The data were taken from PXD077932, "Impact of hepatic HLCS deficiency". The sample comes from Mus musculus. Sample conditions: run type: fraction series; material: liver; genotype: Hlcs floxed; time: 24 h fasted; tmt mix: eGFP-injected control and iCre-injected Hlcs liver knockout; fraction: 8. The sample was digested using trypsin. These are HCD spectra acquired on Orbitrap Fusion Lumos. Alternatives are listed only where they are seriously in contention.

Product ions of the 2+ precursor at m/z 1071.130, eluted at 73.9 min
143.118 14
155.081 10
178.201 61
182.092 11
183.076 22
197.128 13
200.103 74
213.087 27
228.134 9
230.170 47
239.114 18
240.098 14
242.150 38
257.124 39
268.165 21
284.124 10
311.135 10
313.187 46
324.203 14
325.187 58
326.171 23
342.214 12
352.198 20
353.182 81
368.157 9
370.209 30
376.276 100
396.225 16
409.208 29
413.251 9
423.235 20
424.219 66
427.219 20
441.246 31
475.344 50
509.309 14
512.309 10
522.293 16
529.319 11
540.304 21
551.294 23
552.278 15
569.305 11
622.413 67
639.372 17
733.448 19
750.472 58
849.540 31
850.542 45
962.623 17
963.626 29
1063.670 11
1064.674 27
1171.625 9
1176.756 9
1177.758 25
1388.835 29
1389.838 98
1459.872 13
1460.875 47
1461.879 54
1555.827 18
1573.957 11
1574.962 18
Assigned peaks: 182.09 b2-18, 183.08 b2-17, 200.10 b2, 213.09 int PD, 228.13 int VQ, 230.17 intact tag, 239.11 b3-18, 240.10 b3-17, 242.15 int QI, 257.12 b3, 284.12 int APD, 313.19 int LAQ, 326.17 int PDL, 342.21 a4, 352.20 b4-18, 353.18 b4-17, 370.21 b4, 376.28 y1, 413.25 a5, 423.24 b5-18, 424.22 b5-17, 427.22 int PDLT, 441.25 b5, 475.34 y2, 540.30 int PDLTL, 551.29 b6-18, 552.28 b6-17, 569.31 b6, 622.41 y3, 639.37 int PDLTLV, 733.45 y4-17, 750.47 y4, 849.54 y5, 962.62 y6, 1063.67 y7, 1176.76 y8, 1388.84 y10, 1459.87 y11
Leading candidate: QAGLAQIAPDLTLVQFVK(+229.16) (confidence 99%)
Formula: C96[13C]4H166N23[15N]O27; Explained intensity: 63%; Protein match: Solute carrier organic anion transporter family member 2B1 (Slco2b1, Q8BXB6); Position in protein: 330-347; Protein's organism: Mus musculus; Precursor neutral mass: 2140.245 Da; Residues whose order the peaks leave open: Q1-A2, P9-D10